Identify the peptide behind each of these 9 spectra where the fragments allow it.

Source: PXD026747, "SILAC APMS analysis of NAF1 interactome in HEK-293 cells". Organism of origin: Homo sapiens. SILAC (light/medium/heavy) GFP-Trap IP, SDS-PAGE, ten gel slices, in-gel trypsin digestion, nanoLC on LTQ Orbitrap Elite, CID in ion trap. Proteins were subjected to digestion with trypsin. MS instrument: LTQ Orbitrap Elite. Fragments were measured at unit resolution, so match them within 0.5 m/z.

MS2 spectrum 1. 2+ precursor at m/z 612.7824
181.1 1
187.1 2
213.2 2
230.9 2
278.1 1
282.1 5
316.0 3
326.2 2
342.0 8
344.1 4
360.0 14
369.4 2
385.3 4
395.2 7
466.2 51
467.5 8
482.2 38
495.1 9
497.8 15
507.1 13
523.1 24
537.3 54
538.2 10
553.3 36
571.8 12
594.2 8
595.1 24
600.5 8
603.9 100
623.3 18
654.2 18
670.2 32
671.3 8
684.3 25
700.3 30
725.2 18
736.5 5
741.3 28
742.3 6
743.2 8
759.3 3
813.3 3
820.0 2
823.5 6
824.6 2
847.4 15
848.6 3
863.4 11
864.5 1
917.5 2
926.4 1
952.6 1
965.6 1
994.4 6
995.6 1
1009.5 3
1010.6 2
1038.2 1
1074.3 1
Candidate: ETM[Oxidation]YFAPSMK[Label:2H(4)]
Match confidence: 99%
Mods: oxidation on M3 and a SILAC label on K10; Chemical formula: C54H77[2H]4N11O17S2; Precursor mass error: -0.2 ppm; Share of listed intensity explained: 55%
Peaks accounted for:
181.1 1 n/a
187.1 2 n/a
213.2 2 n/a
230.9 2 n/a
278.1 1 n/a
282.1 5 y2
316.0 3 n/a
326.2 2 n/a
342.0 8 n/a
344.1 4 n/a
360.0 14 b3-H2O
369.4 2 y3
385.3 4 n/a
395.2 7 n/a
466.2 51 y4
467.5 8 n/a
482.2 38 n/a
495.1 9 n/a
497.8 15 y8 2+
507.1 13 n/a
523.1 24 b4-H2O
537.3 54 y5
538.2 10 y5 isotope
553.3 36 n/a
571.8 12 n/a
594.2 8 n/a
595.1 24 n/a
600.5 8 n/a
603.9 100 parent-H2O 2+
623.3 18 n/a
654.2 18 n/a
670.2 32 b5-H2O
671.3 8 b5-H2O isotope
684.3 25 y6
700.3 30 n/a
725.2 18 n/a
736.5 5 n/a
741.3 28 b6-H2O
742.3 6 b6-H2O isotope
743.2 8 n/a
759.3 3 b6
813.3 3 n/a
820.0 2 n/a
823.5 6 n/a
824.6 2 n/a
847.4 15 y7
848.6 3 y7 isotope
863.4 11 n/a
864.5 1 n/a
917.5 2 n/a
926.4 1 n/a
952.6 1 n/a
965.6 1 n/a
994.4 6 y8
995.6 1 n/a
1009.5 3 n/a
1010.6 2 n/a
1038.2 1 n/a
1074.3 1 n/a

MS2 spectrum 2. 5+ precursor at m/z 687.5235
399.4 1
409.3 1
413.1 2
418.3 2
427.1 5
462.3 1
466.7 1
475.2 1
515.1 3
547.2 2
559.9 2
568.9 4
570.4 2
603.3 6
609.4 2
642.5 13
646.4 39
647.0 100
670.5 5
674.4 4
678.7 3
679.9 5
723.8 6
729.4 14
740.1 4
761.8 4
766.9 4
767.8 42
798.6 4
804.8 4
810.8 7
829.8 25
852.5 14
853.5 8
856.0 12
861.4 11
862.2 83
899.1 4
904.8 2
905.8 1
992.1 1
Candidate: LK[Label:2H(4)]SEFNEPGEDFTEVHQNWNAHSSASEHAK[Label:2H(4)]
Match confidence: 65%
Peaks accounted for:
399.4 1 n/a
409.3 1 n/a
413.1 2 n/a
418.3 2 n/a
427.1 5 b7 2+
462.3 1 n/a
466.7 1 n/a
475.2 1 n/a
515.1 3 n/a
547.2 2 n/a
559.9 2 n/a
568.9 4 n/a
570.4 2 n/a
603.3 6 n/a
609.4 2 n/a
642.5 13 n/a
646.4 39 y6
647.0 100 n/a
670.5 5 n/a
674.4 4 n/a
678.7 3 n/a
679.9 5 y18 3+
723.8 6 n/a
729.4 14 n/a
740.1 4 n/a
761.8 4 n/a
766.9 4 n/a
767.8 42 n/a
798.6 4 n/a
804.8 4 n/a
810.8 7 n/a
829.8 25 n/a
852.5 14 b7
853.5 8 b7 isotope
856.0 12 n/a
861.4 11 y23 3+
862.2 83 n/a
899.1 4 n/a
904.8 2 n/a
905.8 1 n/a
992.1 1 n/a

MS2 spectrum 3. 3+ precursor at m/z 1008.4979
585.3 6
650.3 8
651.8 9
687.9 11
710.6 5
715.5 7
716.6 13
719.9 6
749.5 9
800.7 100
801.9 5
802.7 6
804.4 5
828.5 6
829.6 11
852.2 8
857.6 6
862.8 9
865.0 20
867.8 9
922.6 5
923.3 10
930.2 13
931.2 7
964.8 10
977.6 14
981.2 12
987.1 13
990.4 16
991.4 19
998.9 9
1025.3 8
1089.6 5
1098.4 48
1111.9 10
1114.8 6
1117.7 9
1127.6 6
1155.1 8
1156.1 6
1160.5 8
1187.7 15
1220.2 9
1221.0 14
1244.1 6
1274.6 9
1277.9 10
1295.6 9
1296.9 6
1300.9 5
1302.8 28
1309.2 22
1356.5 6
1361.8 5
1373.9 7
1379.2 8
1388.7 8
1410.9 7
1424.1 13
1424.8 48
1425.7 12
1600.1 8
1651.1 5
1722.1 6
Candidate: DELAGVMIFSTMEPEAPDLDLVEIEQK[Label:2H(4)]
Match confidence: 99%
Mods: a SILAC label on K27; Chemical formula: C132H207[2H]4N29O47S2; Precursor mass error: +0.5 ppm; Share of listed intensity explained: 49%
Peaks accounted for:
585.3 6 b6
650.3 8 y5
651.8 9 n/a
687.9 11 n/a
710.6 5 n/a
715.5 7 n/a
716.6 13 b7
719.9 6 n/a
749.5 9 y6
800.7 100 y14 2+
801.9 5 n/a
802.7 6 n/a
804.4 5 n/a
828.5 6 n/a
829.6 11 b8
852.2 8 n/a
857.6 6 n/a
862.8 9 n/a
865.0 20 y15 2+
867.8 9 n/a
922.6 5 n/a
923.3 10 n/a
930.2 13 n/a
931.2 7 n/a
964.8 10 n/a
977.6 14 y8
981.2 12 y17 2+
987.1 13 n/a
990.4 16 n/a
991.4 19 n/a
998.9 9 n/a
1025.3 8 n/a
1089.6 5 n/a
1098.4 48 y19 2+
1111.9 10 n/a
1114.8 6 n/a
1117.7 9 n/a
1127.6 6 n/a
1155.1 8 y20 2+
1156.1 6 n/a
1160.5 8 n/a
1187.7 15 b22 2+ or y10-H2O
1220.2 9 y21 2+
1221.0 14 n/a
1244.1 6 n/a
1274.6 9 n/a
1277.9 10 n/a
1295.6 9 b12
1296.9 6 n/a
1300.9 5 n/a
1302.8 28 y11
1309.2 22 n/a
1356.5 6 n/a
1361.8 5 n/a
1373.9 7 y12
1379.2 8 n/a
1388.7 8 n/a
1410.9 7 n/a
1424.1 13 n/a
1424.8 48 b13
1425.7 12 b13 isotope
1600.1 8 n/a
1651.1 5 n/a
1722.1 6 n/a

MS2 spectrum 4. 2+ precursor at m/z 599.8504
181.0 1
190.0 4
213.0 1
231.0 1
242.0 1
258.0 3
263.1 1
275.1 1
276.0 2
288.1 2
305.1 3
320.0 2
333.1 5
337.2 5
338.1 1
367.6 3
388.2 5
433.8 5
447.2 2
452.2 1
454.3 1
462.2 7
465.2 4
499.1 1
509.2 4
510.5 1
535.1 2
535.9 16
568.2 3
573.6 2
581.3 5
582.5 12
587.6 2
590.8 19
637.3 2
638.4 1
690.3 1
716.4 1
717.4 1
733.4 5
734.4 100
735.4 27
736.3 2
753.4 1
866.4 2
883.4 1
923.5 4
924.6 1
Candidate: GAFGK[Label:2H(4)]PQGTVAR[Label:13C(6)]
Match confidence: 99%
Mods: a SILAC label on K5 and a heavy SILAC label on R12; Chemical formula: C46[13C]6H81[2H]4N17O15; Precursor mass error: -0.1 ppm; Share of listed intensity explained: 73%
Peaks accounted for:
181.0 1 n/a
190.0 4 n/a
213.0 1 n/a
231.0 1 n/a
242.0 1 n/a
258.0 3 b3-H2O
263.1 1 n/a
275.1 1 n/a
276.0 2 n/a
288.1 2 n/a
305.1 3 a4
320.0 2 n/a
333.1 5 b4
337.2 5 n/a
338.1 1 n/a
367.6 3 y7 2+
388.2 5 n/a
433.8 5 y8 2+
447.2 2 b5-H2O
452.2 1 n/a
454.3 1 n/a
462.2 7 y9 2+
465.2 4 b5
499.1 1 n/a
509.2 4 y5
510.5 1 n/a
535.1 2 n/a
535.9 16 y10 2+
568.2 3 n/a
573.6 2 n/a
581.3 5 n/a
582.5 12 n/a
587.6 2 n/a
590.8 19 parent-H2O 2+
637.3 2 n/a
638.4 1 n/a
690.3 1 n/a
716.4 1 n/a
717.4 1 n/a
733.4 5 n/a
734.4 100 y7
735.4 27 y7 isotope
736.3 2 n/a
753.4 1 n/a
866.4 2 n/a
883.4 1 n/a
923.5 4 y9
924.6 1 y9 isotope

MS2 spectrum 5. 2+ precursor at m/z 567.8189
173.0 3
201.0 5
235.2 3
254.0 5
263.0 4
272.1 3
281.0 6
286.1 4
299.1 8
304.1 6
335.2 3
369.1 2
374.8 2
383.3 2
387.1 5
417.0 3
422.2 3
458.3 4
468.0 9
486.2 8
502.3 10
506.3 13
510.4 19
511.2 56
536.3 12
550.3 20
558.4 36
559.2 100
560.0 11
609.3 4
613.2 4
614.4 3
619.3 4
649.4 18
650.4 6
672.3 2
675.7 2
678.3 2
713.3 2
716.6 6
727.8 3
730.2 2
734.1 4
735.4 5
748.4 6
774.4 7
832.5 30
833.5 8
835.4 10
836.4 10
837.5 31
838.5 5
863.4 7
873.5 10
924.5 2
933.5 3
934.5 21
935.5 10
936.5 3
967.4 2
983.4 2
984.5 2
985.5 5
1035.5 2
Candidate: VTADVINAAEK[Label:2H(4)]
Match confidence: 99%
Mods: a SILAC label on K11; Chemical formula: C48H79[2H]4N13O18; Precursor mass error: +0.2 ppm; Share of listed intensity explained: 34%
Peaks accounted for:
173.0 3 a2
201.0 5 b2
235.2 3 n/a
254.0 5 b3-H2O
263.0 4 y2-NH3
272.1 3 b3
281.0 6 n/a
286.1 4 n/a
299.1 8 n/a
304.1 6 n/a
335.2 3 n/a
369.1 2 b4-H2O
374.8 2 y7 2+
383.3 2 n/a
387.1 5 b4
417.0 3 n/a
422.2 3 y4
458.3 4 n/a
468.0 9 y9 2+
486.2 8 b5
502.3 10 n/a
506.3 13 n/a
510.4 19 n/a
511.2 56 n/a
536.3 12 y5
550.3 20 n/a
558.4 36 parent-H2O 2+
559.2 100 n/a
560.0 11 n/a
609.3 4 n/a
613.2 4 n/a
614.4 3 n/a
619.3 4 n/a
649.4 18 y6
650.4 6 y6 isotope
672.3 2 n/a
675.7 2 n/a
678.3 2 n/a
713.3 2 b7
716.6 6 n/a
727.8 3 n/a
730.2 2 n/a
734.1 4 n/a
735.4 5 n/a
748.4 6 y7
774.4 7 n/a
832.5 30 n/a
833.5 8 n/a
835.4 10 n/a
836.4 10 n/a
837.5 31 b9-H2O
838.5 5 n/a
863.4 7 y8
873.5 10 n/a
924.5 2 n/a
933.5 3 n/a
934.5 21 y9
935.5 10 y9 isotope
936.5 3 n/a
967.4 2 b10-NH3
983.4 2 n/a
984.5 2 b10
985.5 5 n/a
1035.5 2 y10

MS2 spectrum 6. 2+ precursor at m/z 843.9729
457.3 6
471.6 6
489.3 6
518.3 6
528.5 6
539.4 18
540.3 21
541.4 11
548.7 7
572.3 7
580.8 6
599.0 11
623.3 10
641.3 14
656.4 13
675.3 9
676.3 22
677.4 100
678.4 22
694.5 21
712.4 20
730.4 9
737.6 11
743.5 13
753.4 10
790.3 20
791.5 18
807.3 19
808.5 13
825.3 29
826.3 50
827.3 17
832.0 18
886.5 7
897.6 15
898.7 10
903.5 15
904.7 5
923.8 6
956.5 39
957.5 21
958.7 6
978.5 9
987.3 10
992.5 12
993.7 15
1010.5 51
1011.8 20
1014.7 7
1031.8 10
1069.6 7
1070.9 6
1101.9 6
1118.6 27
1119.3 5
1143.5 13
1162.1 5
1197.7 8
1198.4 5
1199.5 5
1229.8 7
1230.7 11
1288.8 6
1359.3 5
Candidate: SPLTQEQLIPNLAMK[Label:2H(4)]
Match confidence: 85%
Mods: a SILAC label on K15; Chemical formula: C74H123[2H]4N19O23S; Precursor mass error: -0.7 ppm; Share of listed intensity explained: 31%
Peaks accounted for:
457.3 6 n/a
471.6 6 n/a
489.3 6 n/a
518.3 6 n/a
528.5 6 n/a
539.4 18 n/a
540.3 21 n/a
541.4 11 n/a
548.7 7 n/a
572.3 7 n/a
580.8 6 y10 2+
599.0 11 n/a
623.3 10 n/a
641.3 14 n/a
656.4 13 b6
675.3 9 n/a
676.3 22 n/a
677.4 100 y6
678.4 22 y6 isotope
694.5 21 n/a
712.4 20 n/a
730.4 9 n/a
737.6 11 n/a
743.5 13 n/a
753.4 10 n/a
790.3 20 y7
791.5 18 n/a
807.3 19 n/a
808.5 13 n/a
825.3 29 n/a
826.3 50 n/a
827.3 17 n/a
832.0 18 n/a
886.5 7 y8-NH3
897.6 15 b8
898.7 10 b8 isotope
903.5 15 y8
904.7 5 n/a
923.8 6 n/a
956.5 39 n/a
957.5 21 n/a
958.7 6 n/a
978.5 9 n/a
987.3 10 n/a
992.5 12 b9-H2O
993.7 15 n/a
1010.5 51 b9
1011.8 20 n/a
1014.7 7 y9-NH3
1031.8 10 y9
1069.6 7 n/a
1070.9 6 n/a
1101.9 6 n/a
1118.6 27 n/a
1119.3 5 n/a
1143.5 13 n/a
1162.1 5 n/a
1197.7 8 n/a
1198.4 5 n/a
1199.5 5 n/a
1229.8 7 n/a
1230.7 11 n/a
1288.8 6 y11
1359.3 5 n/a

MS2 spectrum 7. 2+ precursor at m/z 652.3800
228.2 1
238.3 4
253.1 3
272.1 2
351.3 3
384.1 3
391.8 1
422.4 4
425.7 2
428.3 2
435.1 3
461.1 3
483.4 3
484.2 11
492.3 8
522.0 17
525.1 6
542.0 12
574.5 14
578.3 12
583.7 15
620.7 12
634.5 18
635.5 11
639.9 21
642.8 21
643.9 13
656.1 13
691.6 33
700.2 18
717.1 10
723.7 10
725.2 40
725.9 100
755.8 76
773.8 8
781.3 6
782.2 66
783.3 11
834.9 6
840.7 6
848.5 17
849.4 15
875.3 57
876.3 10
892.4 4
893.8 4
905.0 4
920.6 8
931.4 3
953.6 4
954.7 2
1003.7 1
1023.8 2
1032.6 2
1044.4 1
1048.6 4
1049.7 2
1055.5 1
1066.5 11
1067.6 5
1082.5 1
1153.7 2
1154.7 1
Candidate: GVVQELQQAISK[Label:2H(4)]
Match confidence: 35%
Peaks accounted for:
228.2 1 n/a
238.3 4 n/a
253.1 3 n/a
272.1 2 n/a
351.3 3 y3
384.1 3 b4
391.8 1 n/a
422.4 4 y4
425.7 2 n/a
428.3 2 n/a
435.1 3 n/a
461.1 3 n/a
483.4 3 n/a
484.2 11 n/a
492.3 8 n/a
522.0 17 n/a
525.1 6 n/a
542.0 12 n/a
574.5 14 y10 2+
578.3 12 n/a
583.7 15 n/a
620.7 12 n/a
634.5 18 n/a
635.5 11 n/a
639.9 21 n/a
642.8 21 n/a
643.9 13 n/a
656.1 13 n/a
691.6 33 n/a
700.2 18 n/a
717.1 10 n/a
723.7 10 n/a
725.2 40 n/a
725.9 100 n/a
755.8 76 n/a
773.8 8 n/a
781.3 6 n/a
782.2 66 n/a
783.3 11 n/a
834.9 6 n/a
840.7 6 n/a
848.5 17 n/a
849.4 15 n/a
875.3 57 n/a
876.3 10 n/a
892.4 4 n/a
893.8 4 n/a
905.0 4 n/a
920.6 8 y8
931.4 3 n/a
953.6 4 b9
954.7 2 b9 isotope
1003.7 1 n/a
1023.8 2 n/a
1032.6 2 n/a
1044.4 1 n/a
1048.6 4 n/a
1049.7 2 n/a
1055.5 1 n/a
1066.5 11 b10
1067.6 5 b10 isotope
1082.5 1 n/a
1153.7 2 b11
1154.7 1 b11 isotope

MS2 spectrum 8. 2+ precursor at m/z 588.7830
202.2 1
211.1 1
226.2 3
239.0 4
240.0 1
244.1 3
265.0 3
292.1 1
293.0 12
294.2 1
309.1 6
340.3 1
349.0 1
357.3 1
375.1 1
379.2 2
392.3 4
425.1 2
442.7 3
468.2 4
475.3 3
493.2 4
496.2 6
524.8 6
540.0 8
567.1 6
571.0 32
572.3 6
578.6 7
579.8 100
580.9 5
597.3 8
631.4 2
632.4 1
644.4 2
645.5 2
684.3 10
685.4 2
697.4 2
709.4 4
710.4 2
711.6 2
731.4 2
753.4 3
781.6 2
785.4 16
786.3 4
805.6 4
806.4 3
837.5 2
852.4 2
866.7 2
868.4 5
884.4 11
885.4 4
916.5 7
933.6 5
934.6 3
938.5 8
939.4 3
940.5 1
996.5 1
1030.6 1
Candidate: YEVTSGGGGTSR[Label:13C(6)]
Match confidence: 99%
Mods: a heavy SILAC label on R12; Chemical formula: C41[13C]6H75N15O20; Precursor mass error: +0.0 ppm; Share of listed intensity explained: 50%
Peaks accounted for:
202.2 1 n/a
211.1 1 n/a
226.2 3 n/a
239.0 4 n/a
240.0 1 n/a
244.1 3 n/a
265.0 3 a2
292.1 1 n/a
293.0 12 b2
294.2 1 n/a
309.1 6 n/a
340.3 1 n/a
349.0 1 n/a
357.3 1 n/a
375.1 1 n/a
379.2 2 n/a
392.3 4 b3
425.1 2 n/a
442.7 3 y10 2+
468.2 4 n/a
475.3 3 b4-H2O
493.2 4 b4
496.2 6 n/a
524.8 6 n/a
540.0 8 n/a
567.1 6 n/a
571.0 32 n/a
572.3 6 n/a
578.6 7 n/a
579.8 100 parent-H2O 2+
580.9 5 n/a
597.3 8 y7
631.4 2 n/a
632.4 1 n/a
644.4 2 n/a
645.5 2 n/a
684.3 10 y8
685.4 2 y8 isotope
697.4 2 n/a
709.4 4 n/a
710.4 2 n/a
711.6 2 n/a
731.4 2 n/a
753.4 3 n/a
781.6 2 n/a
785.4 16 y9
786.3 4 y9 isotope
805.6 4 n/a
806.4 3 n/a
837.5 2 n/a
852.4 2 n/a
866.7 2 n/a
868.4 5 n/a
884.4 11 y10
885.4 4 y10 isotope
916.5 7 n/a
933.6 5 n/a
934.6 3 n/a
938.5 8 n/a
939.4 3 n/a
940.5 1 n/a
996.5 1 n/a
1030.6 1 n/a

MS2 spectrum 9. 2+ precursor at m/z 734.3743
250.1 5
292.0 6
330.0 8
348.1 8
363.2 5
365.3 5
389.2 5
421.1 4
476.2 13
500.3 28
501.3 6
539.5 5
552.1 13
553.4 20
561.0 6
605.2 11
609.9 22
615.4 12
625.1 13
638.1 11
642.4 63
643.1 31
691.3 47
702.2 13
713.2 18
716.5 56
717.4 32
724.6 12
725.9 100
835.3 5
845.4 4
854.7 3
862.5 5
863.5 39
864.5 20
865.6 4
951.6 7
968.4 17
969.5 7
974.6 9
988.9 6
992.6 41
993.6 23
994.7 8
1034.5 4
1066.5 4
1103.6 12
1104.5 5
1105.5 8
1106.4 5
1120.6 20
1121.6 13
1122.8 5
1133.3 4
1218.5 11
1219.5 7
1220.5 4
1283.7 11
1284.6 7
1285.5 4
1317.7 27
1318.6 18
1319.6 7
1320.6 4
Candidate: SPYQEFTDHLVK[Label:2H(4)]
Match confidence: 99%
Mods: a SILAC label on K12; Chemical formula: C67H94[2H]4N16O21; Precursor mass error: -0.2 ppm; Share of listed intensity explained: 78%
Peaks accounted for:
250.1 5 y2
292.0 6 n/a
330.0 8 b3-H2O
348.1 8 b3
363.2 5 y3
365.3 5 n/a
389.2 5 n/a
421.1 4 n/a
476.2 13 b4
500.3 28 y4
501.3 6 y4 isotope
539.5 5 n/a
552.1 13 n/a
553.4 20 b9 2+
561.0 6 y9 2+
605.2 11 b5
609.9 22 b10 2+
615.4 12 y5
625.1 13 n/a
638.1 11 n/a
642.4 63 y10 2+
643.1 31 n/a
691.3 47 y11 2+
702.2 13 n/a
713.2 18 n/a
716.5 56 y6
717.4 32 y6 isotope
724.6 12 n/a
725.9 100 parent-H2O 2+
835.3 5 b7-H2O
845.4 4 n/a
854.7 3 n/a
862.5 5 n/a
863.5 39 y7
864.5 20 y7 isotope
865.6 4 n/a
951.6 7 n/a
968.4 17 b8
969.5 7 b8 isotope
974.6 9 y8-H2O
988.9 6 n/a
992.6 41 y8
993.6 23 y8 isotope
994.7 8 n/a
1034.5 4 n/a
1066.5 4 n/a
1103.6 12 y9-NH3
1104.5 5 y9-NH3 isotope
1105.5 8 b9
1106.4 5 b9 isotope
1120.6 20 y9
1121.6 13 y9 isotope
1122.8 5 n/a
1133.3 4 n/a
1218.5 11 b10
1219.5 7 b10 isotope
1220.5 4 n/a
1283.7 11 y10
1284.6 7 y10 isotope
1285.5 4 n/a
1317.7 27 b11
1318.6 18 b11 isotope
1319.6 7 n/a
1320.6 4 n/a